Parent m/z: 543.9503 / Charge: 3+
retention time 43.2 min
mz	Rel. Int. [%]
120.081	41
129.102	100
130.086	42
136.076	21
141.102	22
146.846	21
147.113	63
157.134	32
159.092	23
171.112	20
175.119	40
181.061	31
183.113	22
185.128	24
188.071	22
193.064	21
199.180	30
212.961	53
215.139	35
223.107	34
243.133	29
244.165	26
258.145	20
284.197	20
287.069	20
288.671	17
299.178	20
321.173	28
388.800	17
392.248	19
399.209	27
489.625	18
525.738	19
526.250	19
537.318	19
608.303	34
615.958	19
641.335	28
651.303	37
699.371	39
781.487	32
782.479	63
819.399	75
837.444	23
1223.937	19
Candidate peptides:
- KEFVHVAPAPDTYR (90%)
Theoretical neutral mass: 1628.8311 Da; Matched intensity: 21%; Bond coverage: 5 of 13; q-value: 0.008; From protein: Ethanolamine-phosphate phospho-lyase (ETNPPL, Q5E9S4); Taxon: Bos taurus; Precursor neutral mass: 1628.829 Da
Labelled peaks: 120.081 is immonium F | 136.076 is immonium Y | 175.119 is y(1) | 258.145 is b(2) | 321.173 is b(5)²⁺ | 641.335 is b(5) | 651.303 is y(5) | 819.399 is y(7)

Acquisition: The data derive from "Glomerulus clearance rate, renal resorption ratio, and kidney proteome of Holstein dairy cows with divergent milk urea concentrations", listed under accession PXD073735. Organism: Bos taurus. The sample: strain: German Holstein; material: kidney cortex and medulla; medium: total mixed ration, 15% crude protein. Peptides were produced with trypsin as the protease. Analysis was carried out on Q Exactive HF.